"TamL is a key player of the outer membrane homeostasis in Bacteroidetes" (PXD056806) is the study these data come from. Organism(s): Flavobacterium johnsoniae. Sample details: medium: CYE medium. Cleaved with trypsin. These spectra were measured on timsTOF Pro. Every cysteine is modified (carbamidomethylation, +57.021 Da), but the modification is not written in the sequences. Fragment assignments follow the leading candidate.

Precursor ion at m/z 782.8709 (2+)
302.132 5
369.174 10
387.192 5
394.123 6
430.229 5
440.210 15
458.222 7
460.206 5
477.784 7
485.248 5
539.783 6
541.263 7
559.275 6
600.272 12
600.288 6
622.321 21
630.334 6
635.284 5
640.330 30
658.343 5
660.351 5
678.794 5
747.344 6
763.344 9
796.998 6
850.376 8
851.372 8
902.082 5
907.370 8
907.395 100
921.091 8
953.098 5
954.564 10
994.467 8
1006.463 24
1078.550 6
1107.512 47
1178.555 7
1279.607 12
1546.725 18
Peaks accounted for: y3 485.248; y4 600.272; y5 763.344; y6 850.376; y7 907.395; y8 1006.463; y9 1107.512; y10 1178.555; y11 1279.607; b4 387.192; b5 458.222; b6 559.275; b7 658.343; b4-H2O 369.174; b5-H2O 440.210; b6-H2O 541.263; b7-H2O 640.330; a5 430.229
Assignment: GEVTATVGSYDFYR
Match confidence: confident, 99%
Close rivals: none
Precursor mass error: +4.3 ppm; Intensity explained: 66%; Cleavages seen: 9 of 13; Source protein: Iron complex outermembrane recepter protein (SAMN05444388_104265, A0A1M5MQV2); Precursor neutral mass: 1563.727 Da